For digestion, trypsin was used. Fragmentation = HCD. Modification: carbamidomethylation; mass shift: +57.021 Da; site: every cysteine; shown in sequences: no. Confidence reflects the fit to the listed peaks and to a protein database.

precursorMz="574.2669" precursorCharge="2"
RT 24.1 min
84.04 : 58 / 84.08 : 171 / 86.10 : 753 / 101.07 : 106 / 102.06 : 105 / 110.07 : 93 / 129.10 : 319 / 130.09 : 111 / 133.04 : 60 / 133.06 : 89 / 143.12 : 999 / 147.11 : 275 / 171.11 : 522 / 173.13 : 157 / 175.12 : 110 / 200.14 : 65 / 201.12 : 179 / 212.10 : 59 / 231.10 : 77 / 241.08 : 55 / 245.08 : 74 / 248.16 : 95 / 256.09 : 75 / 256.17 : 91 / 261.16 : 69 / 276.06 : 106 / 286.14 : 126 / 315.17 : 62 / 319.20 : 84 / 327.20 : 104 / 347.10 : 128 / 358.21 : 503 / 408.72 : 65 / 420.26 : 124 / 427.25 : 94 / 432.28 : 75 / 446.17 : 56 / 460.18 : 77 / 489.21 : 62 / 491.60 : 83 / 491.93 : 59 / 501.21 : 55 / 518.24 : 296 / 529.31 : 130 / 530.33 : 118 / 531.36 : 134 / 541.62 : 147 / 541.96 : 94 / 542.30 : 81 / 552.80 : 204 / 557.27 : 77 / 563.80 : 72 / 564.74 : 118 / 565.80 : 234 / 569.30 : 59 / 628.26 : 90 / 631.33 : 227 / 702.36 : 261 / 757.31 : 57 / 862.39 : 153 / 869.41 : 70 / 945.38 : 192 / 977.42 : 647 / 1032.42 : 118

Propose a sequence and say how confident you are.
AVDCALCPNK
Probability: 0.99
Also possible: none close

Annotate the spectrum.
{"y1+": 147.11, "y2+": 261.16, "y3+": 358.21, "y4+": 518.24, "y5+": 631.33, "y6+": 702.36, "y7+": 862.39, "y8+": 977.42, "y8++": 489.21, "b2+": 171.11, "b3+": 286.14, "b4+": 446.17, "y1-H2O+": 129.10, "y1-NH3+": 130.09, "y4-NH3+": 501.21, "a2+": 143.12, "int(PN)": 212.10, "int(DC)": 276.06, "int(DCA)": 347.10, "int(DCAL)": 460.18, "imm. K-NH3": 84.08, "imm. L/I": 86.10, "imm. C(cam)": 133.04}

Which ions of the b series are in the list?
b2, b3 and b4.